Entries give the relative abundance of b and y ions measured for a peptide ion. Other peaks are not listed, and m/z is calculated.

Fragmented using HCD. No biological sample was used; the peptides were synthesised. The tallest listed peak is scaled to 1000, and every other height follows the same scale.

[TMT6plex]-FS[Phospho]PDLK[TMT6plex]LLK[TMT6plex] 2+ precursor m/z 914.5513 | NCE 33
- 376.276; 430 [y1]
- 377.239; 270 [b1]
- 489.360; 170 [y2]
- 536.897; 320 [y5^2]
- 544.237; 540 [b2]
- 602.444; 250 [y3]
- 642.936; 1000 [y7^2]
- 670.375; 60 [b7^2]
- 726.436; 90 [y8^2]
- 726.917; 160 [b8^2]
- 756.317; 410 [b4]
- 869.401; 110 [b5]
- 959.702; 190 [y4]
- 1072.786; 510 [y5]
- 1226.659; 40 [b6]
- 1284.865; 740 [y7]
- 1452.827; 30 [b8]

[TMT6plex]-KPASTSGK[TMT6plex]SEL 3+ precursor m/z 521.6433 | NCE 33
- 132.102; 180 [y1]
- 307.197; 300 [b4^2]
- 357.721; 190 [b5^2]
- 358.265; 170 [b1]
- 401.237; 160 [b6^2]
- 425.248; 130 [y6^2]
- 455.318; 350 [b2]
- 526.355; 1000 [b3]
- 603.332; 90 [y10^2]
- 608.377; 790 [b8^2]
- 613.387; 430 [b4]
- 651.893; 270 [b9^2]
- 705.434; 180 [y4]
- 714.435; 120 [b5]
- 716.414; 120 [b10^2]
- 762.456; 800 [y5]
- 849.488; 890 [y6]
- 950.536; 240 [y7]

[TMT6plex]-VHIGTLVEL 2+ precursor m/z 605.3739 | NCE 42
- 132.102; 94 [y1]
- 318.705; 585 [b4^2]
- 329.239; 208 [b1]
- 369.229; 623 [b5^2]
- 425.771; 94 [b6^2]
- 466.298; 1000 [b2]
- 579.382; 189 [b3]
- 636.403; 170 [b4]
- 737.451; 302 [b5]
- 850.535; 94 [b6]
- 949.603; 19 [b7]

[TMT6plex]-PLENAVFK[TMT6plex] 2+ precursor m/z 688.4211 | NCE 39
- 327.223; 80 [b1]
- 376.276; 920 [y1]
- 440.307; 570 [b2]
- 523.344; 1000 [y2]
- 569.350; 700 [b3]
- 622.413; 420 [y3]
- 683.393; 550 [b4]
- 693.450; 300 [y4]
- 754.430; 610 [b5]
- 807.493; 310 [y5]
- 853.498; 390 [b6]
- 936.535; 170 [y6]
- 1000.567; 140 [b7]
- 1049.619; 80 [y7]

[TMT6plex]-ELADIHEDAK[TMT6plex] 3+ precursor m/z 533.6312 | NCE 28
- 359.213; 20 [b1]
- 376.276; 80 [y1]
- 414.724; 470 [y5^2]
- 447.313; 200 [y2]
- 454.756; 360 [b6^2]
- 471.266; 920 [y6^2]
- 519.277; 250 [b7^2]
- 543.334; 30 [b3]
- 562.340; 390 [y3]
- 576.790; 170 [b8^2]
- 612.309; 40 [b9^2]
- 658.361; 1000 [b4]
- 691.382; 540 [y4]
- 771.445; 420 [b5]
- 828.441; 50 [y5]

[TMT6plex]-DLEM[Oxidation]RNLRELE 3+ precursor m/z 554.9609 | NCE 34
- 148.060; 250 [y1]
- 261.145; 94 [y2]
- 345.197; 391 [b1]
- 445.734; 31 [b5^2]
- 458.281; 297 [b2]
- 465.262; 109 [y7^2]
- 502.755; 31 [b6^2]
- 538.779; 203 [y8^2]
- 546.288; 94 [y4]
- 587.324; 1000 [b3]
- 659.372; 109 [y5]
- 659.843; 62 [y10^2]
- 734.359; 16 [b4]
- 773.415; 141 [y6]

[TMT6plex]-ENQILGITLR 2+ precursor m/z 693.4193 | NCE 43
- 175.119; 960 [y1]
- 288.203; 150 [y2]
- 359.213; 390 [b1]
- 389.251; 110 [y3]
- 473.256; 310 [b2]
- 502.335; 50 [y4]
- 559.356; 180 [y5]
- 601.314; 1000 [b3]
- 672.440; 190 [y6]
- 714.398; 550 [b4]
- 785.524; 120 [y7]
- 827.482; 250 [b5]
- 884.504; 540 [b6]
- 913.583; 70 [y8]
- 997.588; 100 [b7]
- 1027.626; 220 [y9]
- 1098.636; 40 [b8]

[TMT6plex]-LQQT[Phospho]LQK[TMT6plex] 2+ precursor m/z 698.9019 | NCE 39
- 343.254; 670 [b1]
- 376.276; 1000 [y1]
- 471.313; 480 [b2]
- 504.334; 380 [y2]
- 599.371; 290 [b3]
- 617.418; 290 [y3]

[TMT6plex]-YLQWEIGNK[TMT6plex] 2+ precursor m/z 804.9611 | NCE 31
- 376.276; 500 [y1]
- 393.234; 800 [b1]
- 490.319; 120 [y2]
- 506.318; 680 [b2]
- 547.340; 1000 [y3]
- 634.376; 770 [b3]
- 660.424; 670 [y4]
- 789.467; 220 [y5]
- 820.456; 440 [b4]
- 949.498; 950 [b5]
- 975.546; 950 [y6]
- 1062.582; 600 [b6]
- 1103.605; 530 [y7]
- 1216.689; 670 [y8]

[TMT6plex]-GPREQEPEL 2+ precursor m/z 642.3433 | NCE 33
- 132.102; 30 [y1]
- 261.145; 30 [y2]
- 287.192; 80 [b1]
- 335.198; 80 [b4^2]
- 358.197; 550 [y3]
- 399.227; 90 [b5^2]
- 463.748; 1000 [b6^2]
- 487.240; 20 [y4]
- 512.275; 200 [b7^2]
- 540.346; 30 [b3]
- 576.796; 770 [b8^2]
- 669.388; 40 [b4]
- 797.447; 30 [b5]
- 926.489; 160 [b6]
- 997.495; 30 [y8]
- 1152.585; 10 [b8]